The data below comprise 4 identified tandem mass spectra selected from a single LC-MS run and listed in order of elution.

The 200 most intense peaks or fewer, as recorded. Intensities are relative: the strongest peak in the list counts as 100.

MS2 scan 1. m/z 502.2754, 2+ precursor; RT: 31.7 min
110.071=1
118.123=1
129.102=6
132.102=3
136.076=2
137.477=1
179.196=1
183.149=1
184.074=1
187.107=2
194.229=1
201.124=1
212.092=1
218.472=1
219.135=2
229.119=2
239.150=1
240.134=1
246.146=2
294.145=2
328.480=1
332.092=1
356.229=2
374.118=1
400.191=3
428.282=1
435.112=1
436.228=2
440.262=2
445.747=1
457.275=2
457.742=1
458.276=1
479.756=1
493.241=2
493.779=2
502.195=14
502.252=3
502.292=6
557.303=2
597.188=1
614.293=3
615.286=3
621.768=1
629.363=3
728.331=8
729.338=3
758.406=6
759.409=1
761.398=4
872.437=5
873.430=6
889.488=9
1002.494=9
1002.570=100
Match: KQVTTAENL
Posterior probability: 90%
Calculated monoisotopic mass: 1002.5346 Da
Organism: Homo sapiens
Measured neutral mass: 1002.536 Da
Peak assignments:
132.102: y1
229.119: y2-NH3
239.150: b2-H2O
240.134: b2-NH3
246.146: y2
356.229: b3
457.275: b4
458.276: b4 isotope
629.363: b6
758.406: b7
759.409: b7 isotope
872.437: b8

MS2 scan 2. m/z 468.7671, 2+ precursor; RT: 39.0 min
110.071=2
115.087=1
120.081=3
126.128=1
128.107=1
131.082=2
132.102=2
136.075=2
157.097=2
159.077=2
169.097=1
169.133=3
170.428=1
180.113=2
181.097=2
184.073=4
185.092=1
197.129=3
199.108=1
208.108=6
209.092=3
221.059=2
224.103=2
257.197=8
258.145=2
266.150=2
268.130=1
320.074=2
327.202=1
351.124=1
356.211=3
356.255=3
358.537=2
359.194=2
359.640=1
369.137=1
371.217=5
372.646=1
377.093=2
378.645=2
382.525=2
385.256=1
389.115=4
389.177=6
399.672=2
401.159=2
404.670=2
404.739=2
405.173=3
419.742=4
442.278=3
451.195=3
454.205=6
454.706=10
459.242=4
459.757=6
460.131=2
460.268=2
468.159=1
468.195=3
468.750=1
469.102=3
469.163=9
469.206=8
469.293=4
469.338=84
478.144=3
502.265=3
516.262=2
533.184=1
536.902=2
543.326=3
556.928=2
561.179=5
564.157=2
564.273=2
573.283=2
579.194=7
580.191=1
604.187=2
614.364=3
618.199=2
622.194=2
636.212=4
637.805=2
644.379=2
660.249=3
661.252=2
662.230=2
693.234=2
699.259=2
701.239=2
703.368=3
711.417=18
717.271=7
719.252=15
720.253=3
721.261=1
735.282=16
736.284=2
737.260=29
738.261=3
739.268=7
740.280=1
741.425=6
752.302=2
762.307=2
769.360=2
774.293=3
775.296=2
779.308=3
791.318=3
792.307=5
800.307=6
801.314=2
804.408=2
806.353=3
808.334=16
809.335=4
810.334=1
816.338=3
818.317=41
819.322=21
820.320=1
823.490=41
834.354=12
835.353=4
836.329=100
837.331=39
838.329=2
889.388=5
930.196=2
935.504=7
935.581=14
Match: QPPATGPRL
Posterior probability: 90%
Calculated monoisotopic mass: 935.5189 Da
Organism: Homo sapiens
Measured neutral mass: 935.520 Da
Peak assignments:
132.102: y1
208.108: b2-H2O
209.092: b2-NH3
356.211: y7++
385.256: y3
404.739: y8++
442.278: y4
543.326: y5
614.364: y6
711.417: y7

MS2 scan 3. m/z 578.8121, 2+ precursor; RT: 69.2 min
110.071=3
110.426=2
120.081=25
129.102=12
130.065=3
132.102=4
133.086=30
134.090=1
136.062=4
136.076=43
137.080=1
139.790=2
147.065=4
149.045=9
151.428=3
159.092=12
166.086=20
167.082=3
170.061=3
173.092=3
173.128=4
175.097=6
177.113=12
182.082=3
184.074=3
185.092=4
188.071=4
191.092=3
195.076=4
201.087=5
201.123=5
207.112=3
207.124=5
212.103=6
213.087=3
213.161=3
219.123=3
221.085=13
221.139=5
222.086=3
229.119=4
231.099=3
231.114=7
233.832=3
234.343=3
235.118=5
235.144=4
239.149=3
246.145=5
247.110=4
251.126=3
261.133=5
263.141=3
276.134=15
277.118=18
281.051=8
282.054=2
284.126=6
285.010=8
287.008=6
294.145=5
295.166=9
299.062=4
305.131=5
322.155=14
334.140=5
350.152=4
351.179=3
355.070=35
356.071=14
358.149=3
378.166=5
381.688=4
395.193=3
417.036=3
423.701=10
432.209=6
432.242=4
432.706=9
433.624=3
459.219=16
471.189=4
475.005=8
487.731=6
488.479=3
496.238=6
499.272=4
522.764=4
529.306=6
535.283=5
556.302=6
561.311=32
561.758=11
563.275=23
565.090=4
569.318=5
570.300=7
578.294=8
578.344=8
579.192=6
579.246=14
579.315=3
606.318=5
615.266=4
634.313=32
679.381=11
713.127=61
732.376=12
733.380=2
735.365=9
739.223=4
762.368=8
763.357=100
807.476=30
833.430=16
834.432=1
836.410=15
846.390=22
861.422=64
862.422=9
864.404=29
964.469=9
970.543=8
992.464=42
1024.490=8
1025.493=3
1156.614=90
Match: WYKSKFANL
Posterior probability: 90%
Calculated monoisotopic mass: 1155.6077 Da
Organism: Homo sapiens
Measured neutral mass: 1155.610 Da
Peak assignments:
120.081: imm F
132.102: y1
136.076: imm Y
137.080: imm Y isotope
159.092: imm W
229.119: y2-NH3
246.145: y2
322.155: a2
350.152: b2
570.300: prec-NH3++
679.381: y6
807.476: y7
970.543: y8
1156.614: prec
Likely interfering peptide: RQFMAETQF (2+), giving y1 166.086, y2 294.145, y3 395.193, b4 563.275, b5 634.313, b6 763.357, b7 864.404, b8 992.464

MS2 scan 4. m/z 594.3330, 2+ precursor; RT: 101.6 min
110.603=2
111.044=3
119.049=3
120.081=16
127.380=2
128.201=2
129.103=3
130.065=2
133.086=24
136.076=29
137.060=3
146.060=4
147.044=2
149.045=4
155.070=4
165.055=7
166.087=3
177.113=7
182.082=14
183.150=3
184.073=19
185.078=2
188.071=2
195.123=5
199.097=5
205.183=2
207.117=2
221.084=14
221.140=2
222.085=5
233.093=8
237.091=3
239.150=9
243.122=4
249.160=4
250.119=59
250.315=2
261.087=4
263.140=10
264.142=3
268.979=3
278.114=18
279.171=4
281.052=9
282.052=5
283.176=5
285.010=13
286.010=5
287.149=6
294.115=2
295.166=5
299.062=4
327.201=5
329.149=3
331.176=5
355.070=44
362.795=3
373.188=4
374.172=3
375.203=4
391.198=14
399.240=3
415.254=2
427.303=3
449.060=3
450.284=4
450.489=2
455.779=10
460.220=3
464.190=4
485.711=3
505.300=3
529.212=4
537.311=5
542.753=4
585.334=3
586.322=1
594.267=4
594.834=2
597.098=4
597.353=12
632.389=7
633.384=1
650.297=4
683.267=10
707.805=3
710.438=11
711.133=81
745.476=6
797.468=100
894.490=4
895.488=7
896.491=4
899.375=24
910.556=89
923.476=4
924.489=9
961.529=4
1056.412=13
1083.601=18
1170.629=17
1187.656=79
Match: NYLSIFRKF
Posterior probability: 99%
Calculated monoisotopic mass: 1186.6499 Da
Organism: Homo sapiens
Measured neutral mass: 1186.651 Da
Peak assignments:
120.081: imm F
136.076: imm Y
166.087: y1
250.119: a2
261.087: b2-NH3
278.114: b2
373.188: b3-H2O
374.172: b3-NH3
391.198: b3
399.240: y6++
450.284: y3
455.779: y7++
460.220: b4-H2O
537.311: y8++
585.334: prec-H2O++
597.353: y4
710.438: y5
797.468: y6
894.490: b7
910.556: y7
1187.656: prec

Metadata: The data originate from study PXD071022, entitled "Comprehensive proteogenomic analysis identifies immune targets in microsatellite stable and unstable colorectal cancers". The specimen is from Homo sapiens. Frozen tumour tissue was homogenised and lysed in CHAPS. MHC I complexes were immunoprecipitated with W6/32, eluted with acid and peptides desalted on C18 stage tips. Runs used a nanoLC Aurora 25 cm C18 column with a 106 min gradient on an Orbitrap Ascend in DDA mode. No protease step here; the peptides were measured undigested. Measurements were performed with Orbitrap Ascend as the instrument.